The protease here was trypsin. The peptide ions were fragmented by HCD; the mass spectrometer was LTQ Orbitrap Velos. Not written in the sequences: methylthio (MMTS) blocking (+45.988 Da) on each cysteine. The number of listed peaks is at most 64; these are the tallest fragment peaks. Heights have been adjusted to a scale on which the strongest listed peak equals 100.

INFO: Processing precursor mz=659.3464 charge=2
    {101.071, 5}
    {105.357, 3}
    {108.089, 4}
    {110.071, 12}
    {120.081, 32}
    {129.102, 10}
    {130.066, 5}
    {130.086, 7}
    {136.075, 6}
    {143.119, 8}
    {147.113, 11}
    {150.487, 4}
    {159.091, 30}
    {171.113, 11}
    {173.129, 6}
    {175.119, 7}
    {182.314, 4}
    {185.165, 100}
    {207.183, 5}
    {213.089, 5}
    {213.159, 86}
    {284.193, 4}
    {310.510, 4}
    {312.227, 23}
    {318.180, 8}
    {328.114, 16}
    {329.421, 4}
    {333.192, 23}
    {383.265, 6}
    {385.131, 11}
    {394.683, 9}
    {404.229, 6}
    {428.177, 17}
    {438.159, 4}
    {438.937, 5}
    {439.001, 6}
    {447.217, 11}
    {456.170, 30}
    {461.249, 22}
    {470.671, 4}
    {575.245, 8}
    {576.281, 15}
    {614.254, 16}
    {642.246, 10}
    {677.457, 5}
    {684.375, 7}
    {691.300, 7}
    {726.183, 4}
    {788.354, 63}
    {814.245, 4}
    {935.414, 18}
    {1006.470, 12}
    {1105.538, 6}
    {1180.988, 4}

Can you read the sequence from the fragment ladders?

For the precursor at m/z 659.3464 in charge state 2+, the neutral mass is 1316.678 Da.

y ladder, read from the C-terminal end, beginning with water plus a proton (19.018):
y1 147.113: +128.095 = K
y2 333.192: +186.079 = W
y3 404.229: +71.037 = A
y4 461.249: +57.020 = G
y5 576.281: +115.032 = D
y6 691.300: +115.019 = D
y7 788.354: +97.054 = P
y8 935.414: +147.060 = F
y9 1006.470: +71.056 = A
y10 1105.538: +99.068 = V
Final y -> MH+: 212.15 = a gap, perhaps L/I + V

For the b series, read from the N-terminus and start from a proton (1.007):
b2 213.159: +212.152 = a gap, perhaps L/I + V
b3 312.227: +99.068 = V
b4 383.265: +71.038 = A

Combined: <212.152>VAFPDDGAWK. These steps give only the mass of each gap.

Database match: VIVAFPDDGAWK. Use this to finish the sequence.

Gap 212.152 -> VI (212.152)
The peptide's calculated mass is 1316.676 Da.

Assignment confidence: 0.99
Peak labels: 120.081 -> immonium F, 129.102 -> y1-18, 130.086 -> y1-17, 143.119 -> int. VA-28, 147.113 -> y1, 159.091 -> immonium W, 171.113 -> int. VA, 185.165 -> a2, 213.159 -> b2, 312.227 -> b3, 318.180 -> int. VAF, 328.114 -> int. PDD, 333.192 -> y2, 383.265 -> b4, 394.683 -> y7^2, 404.229 -> y3, 456.170 -> int. PDDGA, 461.249 -> y4, 576.281 -> y5, 691.300 -> y6, 788.354 -> y7, 935.414 -> y8, 1006.470 -> y9, 1105.538 -> y10